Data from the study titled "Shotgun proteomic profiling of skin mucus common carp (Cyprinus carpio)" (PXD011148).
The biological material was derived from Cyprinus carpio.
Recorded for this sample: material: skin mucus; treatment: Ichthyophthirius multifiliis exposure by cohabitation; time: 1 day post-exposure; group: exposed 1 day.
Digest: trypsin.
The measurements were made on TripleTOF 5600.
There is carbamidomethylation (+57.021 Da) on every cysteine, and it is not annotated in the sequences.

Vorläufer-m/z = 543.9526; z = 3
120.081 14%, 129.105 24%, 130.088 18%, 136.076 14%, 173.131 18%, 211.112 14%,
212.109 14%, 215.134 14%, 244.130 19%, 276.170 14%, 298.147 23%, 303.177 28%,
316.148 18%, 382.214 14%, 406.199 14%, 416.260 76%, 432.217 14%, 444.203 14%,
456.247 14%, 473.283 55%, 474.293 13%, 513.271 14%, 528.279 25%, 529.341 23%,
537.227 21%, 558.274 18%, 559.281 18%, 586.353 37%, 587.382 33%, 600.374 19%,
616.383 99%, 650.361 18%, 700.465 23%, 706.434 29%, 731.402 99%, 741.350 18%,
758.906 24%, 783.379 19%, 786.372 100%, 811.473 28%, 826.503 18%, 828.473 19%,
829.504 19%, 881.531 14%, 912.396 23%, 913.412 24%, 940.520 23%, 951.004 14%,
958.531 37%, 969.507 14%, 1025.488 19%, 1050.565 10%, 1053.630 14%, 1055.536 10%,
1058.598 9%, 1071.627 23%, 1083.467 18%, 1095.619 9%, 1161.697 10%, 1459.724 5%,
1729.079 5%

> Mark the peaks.
303.177 y2
316.148 int. IDS
416.260 y3
456.247 int. LNID
529.341 y4
616.383 y5
731.402 y6
758.906 y13(2+)
786.372 b7
940.520 y8-18
958.531 y8
1071.627 y9

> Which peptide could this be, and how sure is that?
(ac)-ADSDKLNIDSIIQR
Estimated confidence: firm